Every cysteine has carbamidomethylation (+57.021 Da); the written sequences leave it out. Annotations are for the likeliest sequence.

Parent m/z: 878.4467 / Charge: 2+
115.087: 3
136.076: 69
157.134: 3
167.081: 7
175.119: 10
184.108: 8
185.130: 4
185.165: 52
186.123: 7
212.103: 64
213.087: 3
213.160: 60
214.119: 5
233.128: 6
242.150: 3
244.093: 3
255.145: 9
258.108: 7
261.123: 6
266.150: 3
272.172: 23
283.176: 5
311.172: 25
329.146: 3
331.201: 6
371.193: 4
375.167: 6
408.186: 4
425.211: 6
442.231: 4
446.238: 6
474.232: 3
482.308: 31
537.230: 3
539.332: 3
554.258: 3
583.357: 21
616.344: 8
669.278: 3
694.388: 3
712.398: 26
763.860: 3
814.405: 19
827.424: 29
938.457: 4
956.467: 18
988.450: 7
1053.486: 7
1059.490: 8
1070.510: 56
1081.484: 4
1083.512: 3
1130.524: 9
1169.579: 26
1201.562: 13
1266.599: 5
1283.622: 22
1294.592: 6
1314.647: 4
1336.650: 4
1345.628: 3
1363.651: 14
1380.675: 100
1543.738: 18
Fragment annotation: {"y1 +R": 175.119, "y2 +P": 272.172, "y4 +PL": 482.308, "y5 +T": 583.357, "y6 +E": 712.398, "y7 +D": 827.424, "y8 +E": 956.467, "y9 +N": 1070.510, "y10 +V": 1169.579, "y11 +N": 1283.622, "y12 +P": 1380.675, "y13 +Y": 1543.738, "b2 +VL": 213.160, "y2-NH3": 255.145, "y6-H2O": 694.388, "y8-H2O": 938.457, "y9-NH3": 1053.486, "y11-NH3": 1266.599, "y12-NH3": 1363.651, "y13-NH3(2+)": 763.860, "a2": 185.165, "internal PN-CO": 184.108, "internal NV-CO": 186.123, "internal PN": 212.103, "internal NV": 214.119, "internal YP-CO": 233.128, "internal NE": 244.093, "internal YP": 261.123, "internal PNV": 311.172, "internal YPN": 375.167, "internal PNVN": 425.211, "internal YPNV": 474.232, "internal PNVNE": 554.258, "imm. Y": 136.076}
Best candidate: VLYPNVNEDETPLPR (prob. 0.99)
Modifications: none; Theoretical neutral mass: 1754.8839 Da; Bonds covered: 12 of 14; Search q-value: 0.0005; Observed mass: 1754.879 Da; Residues the ladder does not order: V1-L2, P12-L13

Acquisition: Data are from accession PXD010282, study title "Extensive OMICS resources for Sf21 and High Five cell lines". The study covers Spodoptera frugiperda and Trichoplusia ni. Recorded for this sample: strain: Sf21; material: cells; extract: tryptic peptides, high pH reversed-phase prefractionated; method: MaxQuant Andromeda peak list, HCD FTMS. The digesting enzyme was trypsin. The software merged each recognised isotope cluster into one peak at charge 1.